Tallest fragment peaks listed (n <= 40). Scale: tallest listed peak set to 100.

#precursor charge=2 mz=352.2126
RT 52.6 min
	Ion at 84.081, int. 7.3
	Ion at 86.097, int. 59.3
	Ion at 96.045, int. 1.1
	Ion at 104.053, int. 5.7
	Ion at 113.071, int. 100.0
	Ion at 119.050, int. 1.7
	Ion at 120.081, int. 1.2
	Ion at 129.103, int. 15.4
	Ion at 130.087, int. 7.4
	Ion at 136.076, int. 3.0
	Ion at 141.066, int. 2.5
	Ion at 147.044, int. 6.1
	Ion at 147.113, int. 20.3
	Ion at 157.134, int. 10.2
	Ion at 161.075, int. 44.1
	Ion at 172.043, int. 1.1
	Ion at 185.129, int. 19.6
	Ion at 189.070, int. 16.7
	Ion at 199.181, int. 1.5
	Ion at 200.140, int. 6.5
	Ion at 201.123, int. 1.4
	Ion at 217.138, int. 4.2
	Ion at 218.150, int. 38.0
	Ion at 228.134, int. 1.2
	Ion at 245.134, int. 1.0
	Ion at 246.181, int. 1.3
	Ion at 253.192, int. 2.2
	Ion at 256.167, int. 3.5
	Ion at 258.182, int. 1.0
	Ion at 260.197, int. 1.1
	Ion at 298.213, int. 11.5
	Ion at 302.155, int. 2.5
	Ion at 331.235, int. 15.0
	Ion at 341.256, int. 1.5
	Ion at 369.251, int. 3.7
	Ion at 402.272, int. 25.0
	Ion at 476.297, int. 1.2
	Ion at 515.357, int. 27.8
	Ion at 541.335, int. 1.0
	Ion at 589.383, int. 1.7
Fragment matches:
- 147.113: y(1)
- 218.150: y(2)
- 331.235: y(3)
- 402.272: y(4)
- 515.357: y(5)
- 258.182: y(5)^2+
- 189.070: b(2)
- 302.155: b(3)
- 129.103: y(1)-18
- 130.087: y(1)-17
- 200.140: y(2)-18
- 201.123: y(2)-17
- 161.075: a(2)
- 157.134: internal LA-28
- 185.129: internal LA
- 217.138: internal ML-28
- 245.134: internal ML
- 256.167: internal AIA
- 298.213: internal LAI
- 369.251: internal LAIA
- 84.081: imm. K-17
- 86.097: imm. L/I
- 104.053: imm. M
Candidate: GMLAIAK
Posterior probability: 0.99
Calculated mass: 702.4098 Da
Precursor error: +1.2 ppm
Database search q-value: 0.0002
Measured neutral mass: 702.411 Da
Residues the ladder does not order: G1-M2

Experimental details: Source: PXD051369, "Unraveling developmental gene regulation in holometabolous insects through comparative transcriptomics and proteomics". Organism: Bombyx mori. Protease used: trypsin. Instrument and fragmentation method: Orbitrap Exploris 480, HCD.